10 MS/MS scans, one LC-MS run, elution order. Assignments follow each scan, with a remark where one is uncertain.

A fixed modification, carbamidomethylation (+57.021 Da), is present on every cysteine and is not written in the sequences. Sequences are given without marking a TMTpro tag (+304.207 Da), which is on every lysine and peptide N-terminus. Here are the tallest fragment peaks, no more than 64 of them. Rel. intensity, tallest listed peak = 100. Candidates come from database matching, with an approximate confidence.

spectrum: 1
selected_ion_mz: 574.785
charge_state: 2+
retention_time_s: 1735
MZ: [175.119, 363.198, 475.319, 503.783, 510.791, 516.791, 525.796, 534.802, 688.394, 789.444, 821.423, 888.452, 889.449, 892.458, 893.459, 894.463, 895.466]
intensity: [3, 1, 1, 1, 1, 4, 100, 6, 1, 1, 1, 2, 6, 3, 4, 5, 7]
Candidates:
  GLSGS(ph)TSR [0.50]
  GLS(ph)GSTSR [0.45]
The peaks do not settle the modification site.
Assignments (first sequence):
| m/z | ion |
|---|---|
| 175.119 | y1 |
| 363.198 | y3 |
| 475.319 | b2 |
| 688.394 | b5-H3PO4 |
| 789.444 | b6-H3PO4 |
| 525.796 | p-H3PO4(2+) |

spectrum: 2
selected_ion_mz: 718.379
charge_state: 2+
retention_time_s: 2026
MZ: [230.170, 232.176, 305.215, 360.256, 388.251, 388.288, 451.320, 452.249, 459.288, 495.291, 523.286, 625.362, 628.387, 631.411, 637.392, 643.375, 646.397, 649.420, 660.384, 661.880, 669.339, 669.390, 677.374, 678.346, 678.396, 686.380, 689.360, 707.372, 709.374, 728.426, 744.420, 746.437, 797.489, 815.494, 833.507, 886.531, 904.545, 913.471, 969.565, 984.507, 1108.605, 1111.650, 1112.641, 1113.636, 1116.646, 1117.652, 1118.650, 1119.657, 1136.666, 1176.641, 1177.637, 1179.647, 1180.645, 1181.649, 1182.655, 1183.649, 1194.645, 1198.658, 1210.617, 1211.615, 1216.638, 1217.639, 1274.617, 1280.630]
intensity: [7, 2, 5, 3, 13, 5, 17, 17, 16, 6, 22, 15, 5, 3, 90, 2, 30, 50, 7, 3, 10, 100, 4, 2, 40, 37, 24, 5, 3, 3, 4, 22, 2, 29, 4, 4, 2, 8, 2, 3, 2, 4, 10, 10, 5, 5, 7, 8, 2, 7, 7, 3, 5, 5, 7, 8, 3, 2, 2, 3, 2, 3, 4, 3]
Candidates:
  M(ox)APS(ph)PTK [0.95]
Modified residues: oxidation on M1 and phosphorylation on S4 | Theoretical neutral mass: 1434.7439 Da | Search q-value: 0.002
Assignments:
| m/z | ion |
|---|---|
| 451.320 | y1 |
| 649.420 | y3 |
| 913.471 | y5 |
| 984.507 | y6 |
| 452.249 | b1 |
| 523.286 | b2 |
| 631.411 | y3-H2O |
| 815.494 | y5-H3PO4 |
| 886.531 | y6-H3PO4 |
| 459.288 | b2-CH4SO |
| 689.360 | b4-H3PO4 |
| 495.291 | a2 |
| 669.390 | p-H3PO4(2+) |
| 686.380 | p-CH4SO(2+) |
| 709.374 | p-H2O(2+) |
| 305.215 | whole tag |

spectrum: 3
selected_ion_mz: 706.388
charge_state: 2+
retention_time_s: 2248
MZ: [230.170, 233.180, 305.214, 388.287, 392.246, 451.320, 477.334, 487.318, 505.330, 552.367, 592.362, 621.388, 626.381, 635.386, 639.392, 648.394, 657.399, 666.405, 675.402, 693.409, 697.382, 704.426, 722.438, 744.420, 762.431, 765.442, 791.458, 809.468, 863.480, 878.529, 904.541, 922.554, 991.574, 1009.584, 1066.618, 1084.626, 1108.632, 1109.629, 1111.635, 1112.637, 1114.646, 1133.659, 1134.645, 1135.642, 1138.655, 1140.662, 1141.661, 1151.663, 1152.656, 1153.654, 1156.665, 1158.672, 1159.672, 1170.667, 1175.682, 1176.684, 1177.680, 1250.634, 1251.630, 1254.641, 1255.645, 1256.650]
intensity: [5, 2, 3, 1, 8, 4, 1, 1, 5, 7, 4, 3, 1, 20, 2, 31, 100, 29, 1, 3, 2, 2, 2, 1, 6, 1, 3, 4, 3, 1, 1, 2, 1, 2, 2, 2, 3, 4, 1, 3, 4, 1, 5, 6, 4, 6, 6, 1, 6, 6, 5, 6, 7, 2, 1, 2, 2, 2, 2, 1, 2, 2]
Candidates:
  SISTS(ph)TK [0.85]
  SIST(ph)STK [0.10]
The peaks do not settle the modification site.
Modified residues: phosphorylation on S5 | Theoretical neutral mass: 1410.7617 Da | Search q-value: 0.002
Assignments (first sequence):
| m/z | ion |
|---|---|
| 451.320 | y1 |
| 552.367 | y2 |
| 392.246 | b1 |
| 505.330 | b2 |
| 592.362 | b3 |
| 693.409 | b4 |
| 621.388 | y3-H3PO4 |
| 722.438 | y4-H3PO4 |
| 809.468 | y5-H3PO4 |
| 922.554 | y6-H3PO4 |
| 487.318 | b2-H2O |
| 675.402 | b4-H2O |
| 762.431 | b5-H3PO4 |
| 863.480 | b6-H3PO4 |
| 477.334 | a2 |
| 657.399 | p-H3PO4(2+) |
| 697.382 | p-H2O(2+) |
| 305.214 | whole tag |

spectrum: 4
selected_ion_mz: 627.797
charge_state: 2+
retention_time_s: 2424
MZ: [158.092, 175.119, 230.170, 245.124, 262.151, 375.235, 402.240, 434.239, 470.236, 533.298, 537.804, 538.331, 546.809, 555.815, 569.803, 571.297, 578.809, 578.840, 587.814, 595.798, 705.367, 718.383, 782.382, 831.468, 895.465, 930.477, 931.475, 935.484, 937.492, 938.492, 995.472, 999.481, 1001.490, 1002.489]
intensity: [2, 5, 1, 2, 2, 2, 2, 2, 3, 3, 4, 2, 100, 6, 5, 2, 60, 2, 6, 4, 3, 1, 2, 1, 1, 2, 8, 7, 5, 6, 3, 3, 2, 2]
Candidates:
  M(ox)GFGS(ph)ISR [0.99]
Modified residues: oxidation on M1 and phosphorylation on S5 | Theoretical neutral mass: 1253.5800 Da | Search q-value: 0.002
Assignments:
| m/z | ion |
|---|---|
| 175.119 | y1 |
| 262.151 | y2 |
| 375.235 | y3 |
| 158.092 | y1-NH3 |
| 245.124 | y2-NH3 |
| 705.367 | y7-H3PO4 |
| 782.382 | b5-H3PO4 |
| 895.465 | b6-H3PO4 |
| 578.809 | p-H3PO4(2+) |
| 595.798 | p-CH4SO(2+) |

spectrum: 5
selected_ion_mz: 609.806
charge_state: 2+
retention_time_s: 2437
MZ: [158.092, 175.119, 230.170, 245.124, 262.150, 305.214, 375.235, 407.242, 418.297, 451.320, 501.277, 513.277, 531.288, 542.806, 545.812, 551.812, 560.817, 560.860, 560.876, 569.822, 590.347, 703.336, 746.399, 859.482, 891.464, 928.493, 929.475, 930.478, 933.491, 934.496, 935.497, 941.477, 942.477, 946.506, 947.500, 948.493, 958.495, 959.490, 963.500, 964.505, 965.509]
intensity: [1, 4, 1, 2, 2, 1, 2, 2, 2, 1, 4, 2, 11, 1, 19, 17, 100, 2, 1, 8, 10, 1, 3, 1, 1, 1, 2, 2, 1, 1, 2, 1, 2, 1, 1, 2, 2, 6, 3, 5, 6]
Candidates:
  LGDSS(ph)LSR [0.50]
  LGDS(ph)SLSR [0.45]
The peaks do not settle the modification site.
Assignments (first sequence):
| m/z | ion |
|---|---|
| 175.119 | y1 |
| 262.150 | y2 |
| 375.235 | y3 |
| 418.297 | b1 |
| 590.347 | b3 |
| 158.092 | y1-NH3 |
| 245.124 | y2-NH3 |
| 531.288 | y5-H3PO4 |
| 703.336 | y7-H3PO4 |
| 746.399 | b5-H3PO4 |
| 859.482 | b6-H3PO4 |
| 560.817 | p-H3PO4(2+) |
| 305.214 | whole tag |

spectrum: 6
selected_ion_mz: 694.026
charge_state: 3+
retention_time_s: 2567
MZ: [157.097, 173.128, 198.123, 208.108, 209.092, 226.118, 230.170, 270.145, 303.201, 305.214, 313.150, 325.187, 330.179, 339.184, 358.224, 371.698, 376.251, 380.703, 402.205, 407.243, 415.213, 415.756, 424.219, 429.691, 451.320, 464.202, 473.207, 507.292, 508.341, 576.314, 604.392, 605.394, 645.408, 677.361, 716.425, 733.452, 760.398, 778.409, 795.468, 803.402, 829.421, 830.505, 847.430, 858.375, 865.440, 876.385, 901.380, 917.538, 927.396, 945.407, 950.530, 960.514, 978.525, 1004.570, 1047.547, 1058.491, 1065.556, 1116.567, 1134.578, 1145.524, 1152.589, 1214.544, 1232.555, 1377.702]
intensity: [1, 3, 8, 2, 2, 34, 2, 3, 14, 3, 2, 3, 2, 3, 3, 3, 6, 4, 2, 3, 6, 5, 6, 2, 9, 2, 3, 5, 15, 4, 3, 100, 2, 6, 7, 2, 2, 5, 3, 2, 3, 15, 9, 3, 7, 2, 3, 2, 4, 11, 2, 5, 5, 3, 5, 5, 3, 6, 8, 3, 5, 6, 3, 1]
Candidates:
  AMS(ph)TTSISSPQPGK [0.95]
Modified residues: phosphorylation on S3 | Theoretical neutral mass: 2079.0569 Da | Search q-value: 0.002
Assignments:
| m/z | ion |
|---|---|
| 451.320 | y1 |
| 508.341 | y2 |
| 605.394 | y3 |
| 303.201 | y3(2+) |
| 733.452 | y4 |
| 830.505 | y5 |
| 415.756 | y5(2+) |
| 917.538 | y6 |
| 1004.570 | y7 |
| 376.251 | b1 |
| 507.292 | b2 |
| 876.385 | b5 |
| 716.425 | y4-NH3 |
| 407.243 | y5-NH3(2+) |
| 576.314 | b3-H3PO4 |
| 677.361 | b4-H3PO4 |
| 778.409 | b5-H3PO4 |
| 858.375 | b5-H2O |
| 865.440 | b6-H3PO4 |
| 945.407 | b6-H2O |
| 978.525 | b7-H3PO4 |
| 1058.491 | b7-H2O |
| 1065.556 | b8-H3PO4 |
| 1145.524 | b8-H2O |
| 1152.589 | b9-H3PO4 |
| 1232.555 | b9-H2O |
| 1377.702 | b11-H3PO4 |
| 198.123 | internal-PQ-CO |
| 226.118 | internal-PQ |
| 313.150 | internal-SPQ |
| 305.214 | whole tag |

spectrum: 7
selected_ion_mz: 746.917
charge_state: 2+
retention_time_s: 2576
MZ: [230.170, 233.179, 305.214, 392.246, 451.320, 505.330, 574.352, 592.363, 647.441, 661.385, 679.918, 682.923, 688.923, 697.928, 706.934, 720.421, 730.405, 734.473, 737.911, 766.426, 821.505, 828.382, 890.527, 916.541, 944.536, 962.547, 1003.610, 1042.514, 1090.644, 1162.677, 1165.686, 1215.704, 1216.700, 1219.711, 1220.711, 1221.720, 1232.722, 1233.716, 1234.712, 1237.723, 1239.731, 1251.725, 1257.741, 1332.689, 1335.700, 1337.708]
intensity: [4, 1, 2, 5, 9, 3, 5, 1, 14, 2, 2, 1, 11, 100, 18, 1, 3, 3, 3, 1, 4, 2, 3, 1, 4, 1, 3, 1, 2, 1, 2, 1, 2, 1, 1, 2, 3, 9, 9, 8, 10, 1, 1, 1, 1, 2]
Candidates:
  SLS(ph)SSPVK [0.75]
  SLSS(ph)SPVK [0.20]
The peaks do not settle the modification site.
Assignments (first sequence):
| m/z | ion |
|---|---|
| 451.320 | y1 |
| 647.441 | y3 |
| 734.473 | y4 |
| 821.505 | y5 |
| 392.246 | b1 |
| 505.330 | b2 |
| 1042.514 | b7 |
| 890.527 | y6-H3PO4 |
| 1003.610 | y7-H3PO4 |
| 574.352 | b3-H3PO4 |
| 661.385 | b4-H3PO4 |
| 828.382 | b5-H2O |
| 944.536 | b7-H3PO4 |
| 697.928 | p-H3PO4(2+) |
| 737.911 | p-H2O(2+) |
| 305.214 | whole tag |

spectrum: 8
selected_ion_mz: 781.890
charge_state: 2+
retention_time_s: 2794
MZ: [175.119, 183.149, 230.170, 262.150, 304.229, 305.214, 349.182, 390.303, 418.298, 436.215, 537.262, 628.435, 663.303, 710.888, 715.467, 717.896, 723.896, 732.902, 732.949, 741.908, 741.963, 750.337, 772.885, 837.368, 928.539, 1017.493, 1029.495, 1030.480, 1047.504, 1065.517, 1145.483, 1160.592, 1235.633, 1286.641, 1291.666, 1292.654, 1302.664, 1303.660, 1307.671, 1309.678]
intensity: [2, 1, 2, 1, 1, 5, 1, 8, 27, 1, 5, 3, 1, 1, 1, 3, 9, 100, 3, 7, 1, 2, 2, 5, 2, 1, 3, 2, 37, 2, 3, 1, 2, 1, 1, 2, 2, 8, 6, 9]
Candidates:
  LPISSGS(ph)TSSSR [0.75]
  LPISS(ph)GSTSSSR [0.25]
The peaks do not settle the modification site.
Assignments (first sequence):
| m/z | ion |
|---|---|
| 175.119 | y1 |
| 262.150 | y2 |
| 349.182 | y3 |
| 436.215 | y4 |
| 537.262 | y5 |
| 1145.483 | y11 |
| 418.298 | b1 |
| 628.435 | b3 |
| 715.467 | b4 |
| 663.303 | y7-H3PO4 |
| 750.337 | y8-H3PO4 |
| 837.368 | y9-H3PO4 |
| 1047.504 | y11-H3PO4 |
| 928.539 | b7-H3PO4 |
| 390.303 | a1 |
| 732.902 | p-H3PO4(2+) |
| 772.885 | p-H2O(2+) |
| 305.214 | whole tag |

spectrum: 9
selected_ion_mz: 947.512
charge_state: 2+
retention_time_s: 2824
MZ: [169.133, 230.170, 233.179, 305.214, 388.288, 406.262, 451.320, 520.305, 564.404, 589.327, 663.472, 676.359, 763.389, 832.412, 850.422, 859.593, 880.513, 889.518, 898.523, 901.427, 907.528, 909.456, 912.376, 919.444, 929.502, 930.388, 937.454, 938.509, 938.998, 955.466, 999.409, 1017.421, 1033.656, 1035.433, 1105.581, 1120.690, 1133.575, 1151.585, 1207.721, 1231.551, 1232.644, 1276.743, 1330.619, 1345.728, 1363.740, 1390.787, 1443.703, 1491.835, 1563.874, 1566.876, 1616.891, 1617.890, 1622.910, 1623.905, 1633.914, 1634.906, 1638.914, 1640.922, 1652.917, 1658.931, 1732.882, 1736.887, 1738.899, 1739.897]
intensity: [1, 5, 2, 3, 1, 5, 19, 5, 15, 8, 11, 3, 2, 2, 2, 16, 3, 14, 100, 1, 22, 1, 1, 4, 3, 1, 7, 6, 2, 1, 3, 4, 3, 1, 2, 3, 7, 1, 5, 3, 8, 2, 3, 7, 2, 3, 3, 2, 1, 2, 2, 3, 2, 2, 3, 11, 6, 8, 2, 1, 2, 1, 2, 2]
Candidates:
  TNS(ph)SSSSPVVLK [0.98]
Modified residues: phosphorylation on S3 | Theoretical neutral mass: 1893.0106 Da
Assignments:
| m/z | ion |
|---|---|
| 451.320 | y1 |
| 564.404 | y2 |
| 663.472 | y3 |
| 859.593 | y5 |
| 1033.656 | y7 |
| 1120.690 | y8 |
| 1207.721 | y9 |
| 406.262 | b1 |
| 520.305 | b2 |
| 1035.433 | b7 |
| 1231.551 | b9 |
| 1330.619 | b10 |
| 1443.703 | b11 |
| 1276.743 | y10-H3PO4 |
| 1390.787 | y11-H3PO4 |
| 589.327 | b3-H3PO4 |
| 676.359 | b4-H3PO4 |
| 763.389 | b5-H3PO4 |
| 850.422 | b6-H3PO4 |
| 930.388 | b6-H2O |
| 937.454 | b7-H3PO4 |
| 1017.421 | b7-H2O |
| 1133.575 | b9-H3PO4 |
| 1232.644 | b10-H3PO4 |
| 1345.728 | b11-H3PO4 |
| 898.523 | p-H3PO4(2+) |
| 938.509 | p-H2O(2+) |
| 938.998 | p-NH3(2+) |
| 305.214 | whole tag |

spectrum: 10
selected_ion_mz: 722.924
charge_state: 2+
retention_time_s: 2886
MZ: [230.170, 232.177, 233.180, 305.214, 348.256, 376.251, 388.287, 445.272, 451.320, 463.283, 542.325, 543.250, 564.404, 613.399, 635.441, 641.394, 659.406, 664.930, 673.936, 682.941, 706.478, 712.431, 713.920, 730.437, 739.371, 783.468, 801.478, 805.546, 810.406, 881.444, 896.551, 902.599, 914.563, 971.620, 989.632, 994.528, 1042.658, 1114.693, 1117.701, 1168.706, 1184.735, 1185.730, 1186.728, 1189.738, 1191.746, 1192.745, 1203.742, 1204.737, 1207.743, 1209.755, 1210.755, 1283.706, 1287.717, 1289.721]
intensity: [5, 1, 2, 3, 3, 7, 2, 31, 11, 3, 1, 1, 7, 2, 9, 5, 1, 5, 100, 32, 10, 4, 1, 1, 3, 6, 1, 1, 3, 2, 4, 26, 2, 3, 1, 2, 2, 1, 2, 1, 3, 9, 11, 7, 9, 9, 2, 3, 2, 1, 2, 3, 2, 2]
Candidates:
  AS(ph)PVAALK [0.99]
Modified residues: phosphorylation on S2 | Theoretical neutral mass: 1443.8348 Da | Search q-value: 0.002
Assignments:
| m/z | ion |
|---|---|
| 451.320 | y1 |
| 564.404 | y2 |
| 635.441 | y3 |
| 706.478 | y4 |
| 805.546 | y5 |
| 902.599 | y6 |
| 376.251 | b1 |
| 543.250 | b2 |
| 739.371 | b4 |
| 810.406 | b5 |
| 881.444 | b6 |
| 994.528 | b7 |
| 971.620 | y7-H3PO4 |
| 445.272 | b2-H3PO4 |
| 542.325 | b3-H3PO4 |
| 641.394 | b4-H3PO4 |
| 712.431 | b5-H3PO4 |
| 783.468 | b6-H3PO4 |
| 896.551 | b7-H3PO4 |
| 348.256 | a1 |
| 673.936 | p-H3PO4(2+) |
| 713.920 | p-H2O(2+) |
| 305.214 | whole tag |

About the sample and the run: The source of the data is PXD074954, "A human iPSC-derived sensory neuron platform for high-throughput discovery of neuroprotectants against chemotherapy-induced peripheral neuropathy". Sample from Homo sapiens. Experimental condition: run type: fraction series; extract: Fe-NTA phosphopeptide enrichment; fraction: 3. Proteins were cut into peptides with trypsin. These are HCD spectra acquired on Orbitrap Ascend.